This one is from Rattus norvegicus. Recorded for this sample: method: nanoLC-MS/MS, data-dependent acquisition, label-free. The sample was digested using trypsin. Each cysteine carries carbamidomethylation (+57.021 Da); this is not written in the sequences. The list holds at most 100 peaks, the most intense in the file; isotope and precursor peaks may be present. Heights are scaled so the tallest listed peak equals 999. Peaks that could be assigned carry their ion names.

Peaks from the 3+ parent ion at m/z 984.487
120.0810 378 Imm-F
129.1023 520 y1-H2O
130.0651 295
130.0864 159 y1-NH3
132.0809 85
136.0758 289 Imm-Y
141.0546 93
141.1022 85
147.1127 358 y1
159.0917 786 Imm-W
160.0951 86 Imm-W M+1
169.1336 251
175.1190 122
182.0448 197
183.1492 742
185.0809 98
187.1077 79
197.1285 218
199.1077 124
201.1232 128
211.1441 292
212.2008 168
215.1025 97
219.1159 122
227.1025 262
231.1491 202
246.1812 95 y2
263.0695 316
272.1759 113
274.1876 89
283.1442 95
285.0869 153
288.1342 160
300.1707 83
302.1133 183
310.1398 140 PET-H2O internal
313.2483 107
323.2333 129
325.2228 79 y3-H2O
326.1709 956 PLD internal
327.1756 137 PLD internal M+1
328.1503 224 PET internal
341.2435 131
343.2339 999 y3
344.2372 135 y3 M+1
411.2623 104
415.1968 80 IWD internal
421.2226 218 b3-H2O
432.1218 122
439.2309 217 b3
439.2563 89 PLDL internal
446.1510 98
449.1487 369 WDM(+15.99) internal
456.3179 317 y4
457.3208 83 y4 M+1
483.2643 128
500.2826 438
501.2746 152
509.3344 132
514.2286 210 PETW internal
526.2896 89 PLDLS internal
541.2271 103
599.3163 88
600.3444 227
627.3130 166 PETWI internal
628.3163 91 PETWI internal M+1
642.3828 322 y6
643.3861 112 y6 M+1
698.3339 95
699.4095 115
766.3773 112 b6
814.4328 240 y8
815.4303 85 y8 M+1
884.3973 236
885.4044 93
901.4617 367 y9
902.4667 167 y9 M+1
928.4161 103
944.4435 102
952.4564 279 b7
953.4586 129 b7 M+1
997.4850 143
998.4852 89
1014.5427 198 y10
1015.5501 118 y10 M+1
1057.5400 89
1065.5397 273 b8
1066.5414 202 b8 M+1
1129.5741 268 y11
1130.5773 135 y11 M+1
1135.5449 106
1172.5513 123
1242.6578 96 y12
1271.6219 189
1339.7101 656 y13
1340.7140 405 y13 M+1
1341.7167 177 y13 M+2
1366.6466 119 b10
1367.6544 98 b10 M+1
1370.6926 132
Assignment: KYFPETWIWDM(+15.99)VPLDLSGDGELPVK - 99%
Modifications: oxidation on M11; Explained intensity: 58%; Cleavages seen: 16 of 24; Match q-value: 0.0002; Observed mass: 2950.439 Da